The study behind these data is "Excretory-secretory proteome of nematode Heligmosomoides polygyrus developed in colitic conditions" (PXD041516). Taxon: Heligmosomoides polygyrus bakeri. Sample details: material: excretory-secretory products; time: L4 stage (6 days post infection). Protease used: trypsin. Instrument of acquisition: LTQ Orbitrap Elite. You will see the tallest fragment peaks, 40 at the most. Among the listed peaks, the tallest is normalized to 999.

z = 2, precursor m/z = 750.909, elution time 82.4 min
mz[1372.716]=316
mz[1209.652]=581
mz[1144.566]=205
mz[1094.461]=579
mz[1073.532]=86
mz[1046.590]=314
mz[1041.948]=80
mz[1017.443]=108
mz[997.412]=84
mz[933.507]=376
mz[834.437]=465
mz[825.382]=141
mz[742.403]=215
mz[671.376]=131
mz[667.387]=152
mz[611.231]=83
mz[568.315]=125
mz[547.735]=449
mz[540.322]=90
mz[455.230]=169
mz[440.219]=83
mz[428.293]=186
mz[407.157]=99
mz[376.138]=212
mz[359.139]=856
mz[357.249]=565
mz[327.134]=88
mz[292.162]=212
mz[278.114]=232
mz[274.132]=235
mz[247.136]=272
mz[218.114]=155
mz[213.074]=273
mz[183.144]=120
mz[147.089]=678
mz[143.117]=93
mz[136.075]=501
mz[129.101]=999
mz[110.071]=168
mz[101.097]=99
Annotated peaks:
129.101  y1-H2O
136.075  imm(Y)
278.114  int(YN)
327.134  int(YY)
357.249  y3
407.157  int(YNE)
428.293  y4
440.219  int(YYL)
455.230  b3
540.322  a4
568.315  b4
667.387  b5
671.376  y6
742.403  parent-NH3++
834.437  y7
933.507  y8
1046.590  y9
1073.532  b8
1144.566  b9
1209.652  y10
1372.716  y11
Hits: {"KYYLVYNEAPIK": "99%"}
Modified residues: none; Molecular formula: C73H109N15O19; Theoretical neutral mass: 1499.8024 Da; Intensity explained: 55%; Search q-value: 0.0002; From protein: SGNH domain-containing protein (HPBE_LOCUS4398, A0A3P7WJ20); Location: 227-238; Observed mass: 1499.803 Da; Specificity: one end was not made by the enzyme